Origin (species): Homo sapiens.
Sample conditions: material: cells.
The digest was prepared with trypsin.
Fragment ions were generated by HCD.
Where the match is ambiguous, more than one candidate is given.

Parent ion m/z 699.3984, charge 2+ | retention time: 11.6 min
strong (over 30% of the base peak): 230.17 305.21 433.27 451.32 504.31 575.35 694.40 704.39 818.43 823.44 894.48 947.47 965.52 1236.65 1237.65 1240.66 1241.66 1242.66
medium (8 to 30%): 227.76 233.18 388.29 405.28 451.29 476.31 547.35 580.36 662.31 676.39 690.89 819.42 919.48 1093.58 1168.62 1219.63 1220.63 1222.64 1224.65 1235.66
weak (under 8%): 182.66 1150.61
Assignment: [+304.2071]-QAAENEK[+304.2071] (confident)
Modifications: a TMTpro tag on the N-terminus and a TMTpro tag on K7; Elemental formula: C47[13C]14H102N12[15N]4O20; Monoisotopic mass: 1396.7807 Da; Intensity explained: 51%; Backbone bonds with an ion: 6 of 6; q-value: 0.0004; Neutral mass: 1396.782 Da
Explained peaks:
305.21: whole tag
405.28: a1
433.27: b1
451.32: y1
476.31: a2
504.31: b2
547.35: a3
575.35: b3
580.36: y2
676.39: y3-H2O
690.89: prec-NH3(2+)
694.40: y3
704.39: b4
818.43: b5
823.44: y4
894.48: y5
919.48: a6
947.47: b6
965.52: y6